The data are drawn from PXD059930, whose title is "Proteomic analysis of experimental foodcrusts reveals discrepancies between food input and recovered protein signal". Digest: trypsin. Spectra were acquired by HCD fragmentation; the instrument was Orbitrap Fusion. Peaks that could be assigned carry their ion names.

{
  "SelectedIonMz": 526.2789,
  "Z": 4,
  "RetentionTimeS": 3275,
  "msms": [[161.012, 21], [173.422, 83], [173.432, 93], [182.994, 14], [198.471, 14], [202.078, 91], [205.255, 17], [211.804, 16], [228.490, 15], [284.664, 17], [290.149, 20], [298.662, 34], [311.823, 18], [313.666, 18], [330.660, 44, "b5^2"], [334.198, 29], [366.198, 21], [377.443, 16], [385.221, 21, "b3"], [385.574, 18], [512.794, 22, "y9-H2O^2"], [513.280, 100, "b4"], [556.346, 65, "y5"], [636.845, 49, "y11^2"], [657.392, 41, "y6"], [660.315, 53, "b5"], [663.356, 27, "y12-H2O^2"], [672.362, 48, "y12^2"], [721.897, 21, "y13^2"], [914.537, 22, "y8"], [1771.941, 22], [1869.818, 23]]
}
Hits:
  IRDQM[+15.9949]VATEQEKTPLQAK | 0.90
Molecular formula: C88H152N26O31S
Monoisotopic mass: 2101.0838 Da
Share of listed intensity explained: 46%
Bonds covered: 8 of 17
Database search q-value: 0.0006
Species: Salmo salar
Measured neutral mass: 2101.086 Da
Order taken from the database: I1-D3, T8-Q10, E11-K12, P14-K18